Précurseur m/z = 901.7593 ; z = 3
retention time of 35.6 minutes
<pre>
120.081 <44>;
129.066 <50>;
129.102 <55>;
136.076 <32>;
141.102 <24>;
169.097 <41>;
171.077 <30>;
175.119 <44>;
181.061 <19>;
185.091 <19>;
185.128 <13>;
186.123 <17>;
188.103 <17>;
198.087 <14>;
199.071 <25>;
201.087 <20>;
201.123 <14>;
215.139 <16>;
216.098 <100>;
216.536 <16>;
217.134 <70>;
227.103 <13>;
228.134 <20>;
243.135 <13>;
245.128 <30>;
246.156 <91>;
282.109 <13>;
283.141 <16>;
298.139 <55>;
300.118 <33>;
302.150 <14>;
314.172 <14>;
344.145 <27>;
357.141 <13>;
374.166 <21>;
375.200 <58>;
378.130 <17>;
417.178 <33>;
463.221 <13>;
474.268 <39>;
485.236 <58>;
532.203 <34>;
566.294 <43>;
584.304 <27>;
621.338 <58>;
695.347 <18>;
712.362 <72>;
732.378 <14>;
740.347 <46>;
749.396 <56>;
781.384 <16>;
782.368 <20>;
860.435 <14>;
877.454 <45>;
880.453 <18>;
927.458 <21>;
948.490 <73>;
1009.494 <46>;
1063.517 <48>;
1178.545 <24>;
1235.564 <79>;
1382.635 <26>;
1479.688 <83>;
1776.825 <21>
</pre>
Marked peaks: 120.081 imm F, 141.102 internal-PA-CO, 169.097 internal-PA, 175.119 y1, 185.091 internal-PS, 186.123 internal-GK, 188.103 y3²⁺, 198.087 b2-H2O, 199.071 b2-NH3, 201.087 internal-AE, 216.098 b2, 217.134 internal-PF-CO, 227.103 internal-EP, 228.134 internal-VQ, 245.128 internal-PF, 246.156 y2, 282.109 internal-PSD-H2O, 298.139 internal-PAE, 300.118 internal-PSD, 302.150 internal-PFG, 357.141 internal-PSDG, 375.200 y3, 417.178 internal-PFGD, 474.268 y4, 485.236 internal-PSDGK, 532.203 internal-PFGDD, 584.304 internal-PSDGKV, 621.338 y5, 740.347 y13²⁺, 749.396 y6, 781.384 b8-H2O, 782.368 b8-NH3, 860.435 y7-NH3, 877.454 y7, 927.458 b9, 948.490 y8, 1063.517 y9, 1178.545 y10, 1235.564 y11, 1382.635 y12, 1479.688 y13, 1776.825 y16
Candidate: TNPSDGKVQPAEPFGDDAQQFVEAR
Match confidence: 0.99
PTMs: none | Molecular formula: C116H175N33O42 | Error: -0.4 ppm | Matched intensity: 73% | Cleavages seen: 15 of 24 | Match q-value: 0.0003 | Neutral mass: 2702.256 Da | Order not shown by the fragments: T1-N2, P3-Q9, P10-E12

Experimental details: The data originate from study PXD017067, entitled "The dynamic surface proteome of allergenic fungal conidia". The sample: organism: Alternaria alternata; material: resting conidia. Proteins were digested with trypsin. MS used: Q Exactive.